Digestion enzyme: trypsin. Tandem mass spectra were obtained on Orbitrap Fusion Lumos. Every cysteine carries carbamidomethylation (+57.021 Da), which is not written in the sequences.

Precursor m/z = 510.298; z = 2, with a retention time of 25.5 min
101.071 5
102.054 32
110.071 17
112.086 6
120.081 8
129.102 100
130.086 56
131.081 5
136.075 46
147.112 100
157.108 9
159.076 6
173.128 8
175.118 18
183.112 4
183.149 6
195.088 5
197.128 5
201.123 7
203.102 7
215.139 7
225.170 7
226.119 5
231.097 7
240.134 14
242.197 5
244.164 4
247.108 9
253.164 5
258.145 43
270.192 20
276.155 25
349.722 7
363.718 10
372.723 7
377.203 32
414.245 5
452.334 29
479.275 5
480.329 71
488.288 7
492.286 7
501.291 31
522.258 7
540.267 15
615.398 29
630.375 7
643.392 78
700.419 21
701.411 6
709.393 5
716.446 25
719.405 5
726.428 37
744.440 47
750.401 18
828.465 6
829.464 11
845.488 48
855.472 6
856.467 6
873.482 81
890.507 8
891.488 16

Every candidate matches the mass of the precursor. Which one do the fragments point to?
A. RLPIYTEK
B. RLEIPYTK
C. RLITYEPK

A fits best.

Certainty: very high, 99%
Assigned peaks:
147.112  y1
276.155  y2
377.203  y3
540.267  y4
750.401  y6
270.192  b2
480.329  b4
643.392  b5
744.440  b6
372.723  b6^2
873.482  b7
129.102  y1-H2O
130.086  y1-NH3
258.145  y2-H2O
522.258  y4-H2O
253.164  b2-NH3
726.428  b6-H2O
363.718  b6-H2O^2
855.472  b7-H2O
242.197  a2
452.334  a4
615.398  a5
716.446  a6
845.488  a7
501.291  precursor-H2O^2
203.102  TE-CO internal
231.097  TE internal
102.054  E immonium
112.086  R-NH3 immonium
136.075  Y immonium